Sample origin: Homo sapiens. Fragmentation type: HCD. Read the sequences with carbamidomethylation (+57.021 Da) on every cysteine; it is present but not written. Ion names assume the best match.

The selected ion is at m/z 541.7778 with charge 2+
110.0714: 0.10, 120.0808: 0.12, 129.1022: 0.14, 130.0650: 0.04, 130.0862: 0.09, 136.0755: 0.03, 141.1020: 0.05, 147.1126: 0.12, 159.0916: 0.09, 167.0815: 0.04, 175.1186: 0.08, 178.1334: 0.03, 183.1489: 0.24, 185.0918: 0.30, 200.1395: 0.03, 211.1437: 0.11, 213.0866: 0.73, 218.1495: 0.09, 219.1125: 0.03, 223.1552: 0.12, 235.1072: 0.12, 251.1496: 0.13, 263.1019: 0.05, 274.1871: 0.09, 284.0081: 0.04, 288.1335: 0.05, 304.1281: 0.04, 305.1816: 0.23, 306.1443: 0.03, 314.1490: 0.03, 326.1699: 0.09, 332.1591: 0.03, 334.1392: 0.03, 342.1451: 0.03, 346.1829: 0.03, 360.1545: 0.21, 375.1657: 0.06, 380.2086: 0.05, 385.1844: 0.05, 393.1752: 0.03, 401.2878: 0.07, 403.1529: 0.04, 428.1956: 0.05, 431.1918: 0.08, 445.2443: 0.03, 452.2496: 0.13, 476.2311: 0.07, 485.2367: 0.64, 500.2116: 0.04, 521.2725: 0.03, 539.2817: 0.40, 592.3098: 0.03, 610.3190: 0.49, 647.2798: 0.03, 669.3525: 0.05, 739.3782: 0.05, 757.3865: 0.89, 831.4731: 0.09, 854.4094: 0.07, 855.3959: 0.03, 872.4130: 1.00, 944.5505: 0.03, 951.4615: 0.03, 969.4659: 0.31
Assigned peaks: 147.1126 -> y1, 218.1495 -> y2, 305.1816 -> y3, 452.2496 -> y4, 539.2817 -> y5, 610.3190 -> y6, 757.3865 -> y7, 872.4130 -> y8, 969.4659 -> y9, 485.2367 -> y9^2, 211.1437 -> b2, 326.1699 -> b3, 129.1022 -> y1-H2O, 130.0862 -> y1-NH3, 200.1395 -> y2-H2O, 521.2725 -> y5-H2O, 592.3098 -> y6-H2O, 739.3782 -> y7-H2O, 854.4094 -> y8-H2O, 428.1956 -> y8-NH3^2, 951.4615 -> y9-H2O, 476.2311 -> y9-H2O^2, 183.1489 -> a2, 185.0918 -> internal-PD-CO, 213.0866 -> internal-PD, 219.1125 -> internal-FA, 235.1072 -> internal-SF, 263.1019 -> internal-DF, 288.1335 -> internal-FAS-H2O, 306.1443 -> internal-FAS, 334.1392 -> internal-DFA, 360.1545 -> internal-PDF, 393.1752 -> internal-ASFS, 431.1918 -> internal-PDFA, 120.0808 -> F immonium
Suggested sequence: LPDFASFSAK
Estimated confidence: high, 99%
Also possible: none close
PTMs: none | Chemical formula: C51H75N11O15 | Mass error: -3.1 ppm | Intensity explained: 82% | Backbone bonds with an ion: 9 of 9 | From protein: Peroxisomal 2,4-dienoyl-CoA reductase [(3E)-enoyl-CoA-producing] (DECR2, Q9NUI1) | Taxon: Homo sapiens | Measured neutral mass: 1081.541 Da | Order not shown by the fragments: none